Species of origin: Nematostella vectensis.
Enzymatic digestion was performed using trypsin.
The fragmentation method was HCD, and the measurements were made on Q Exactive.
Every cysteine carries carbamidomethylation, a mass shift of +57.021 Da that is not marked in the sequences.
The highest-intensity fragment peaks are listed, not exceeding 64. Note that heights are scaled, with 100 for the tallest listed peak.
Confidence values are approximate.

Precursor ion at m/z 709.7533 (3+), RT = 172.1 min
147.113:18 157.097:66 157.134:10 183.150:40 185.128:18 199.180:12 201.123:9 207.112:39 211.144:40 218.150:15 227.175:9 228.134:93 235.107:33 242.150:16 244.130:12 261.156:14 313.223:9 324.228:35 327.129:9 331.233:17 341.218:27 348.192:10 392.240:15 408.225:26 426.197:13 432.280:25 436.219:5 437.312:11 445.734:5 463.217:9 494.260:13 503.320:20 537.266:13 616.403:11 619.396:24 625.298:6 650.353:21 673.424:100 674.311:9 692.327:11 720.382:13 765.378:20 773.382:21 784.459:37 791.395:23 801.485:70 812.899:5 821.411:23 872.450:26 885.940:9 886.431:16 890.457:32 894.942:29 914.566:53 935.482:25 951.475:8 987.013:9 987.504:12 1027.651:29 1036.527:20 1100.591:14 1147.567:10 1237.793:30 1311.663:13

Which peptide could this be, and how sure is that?
AYLDQTVVPILLQGLATLAK
Probability: 99%
Other contenders: none

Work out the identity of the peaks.
y1 = 147.11 | y2 = 218.15 | y3 = 331.23 | y4 = 432.28 | y5 = 503.32 | y6 = 616.40 | y7 = 673.42 | y8 = 801.49 | y9 = 914.57 | y10 = 1027.65 | y12 = 1237.79 | y12^2+ = 619.40 | b2 = 235.11 | b3 = 348.19 | b4 = 463.22 | b6 = 692.33 | b7 = 791.40 | b8 = 890.46 | b9 = 987.50 | b10 = 1100.59 | y2-17 = 201.12 | y3-18 = 313.22 | y8-17 = 784.46 | y8-18^2+ = 392.24 | b6-18 = 674.31 | b7-18 = 773.38 | b8-18 = 872.45 | a2 = 207.11 | int LA-28 = 157.13 | int PI-28 = 183.15 | int LA = 185.13 | int IL-28 = 199.18 | int PI = 211.14 | int IL = 227.18 | int LQ = 242.15 | int PIL = 324.23 | int PILL = 437.31

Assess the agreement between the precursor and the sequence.
The calculated m/z is 709.7523, so the error is +1.4 ppm.

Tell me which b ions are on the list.
b2, b3, b4, b6, b7, b8, b9 and b10.

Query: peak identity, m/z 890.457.
The ion observed at m/z 890.457 is b8. It represents the first 8 residues (AYLDQTVV), charge 1+.

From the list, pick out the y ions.
y1, y2, y3, y4, y5, y6, y7, y8, y9, y10 and y12.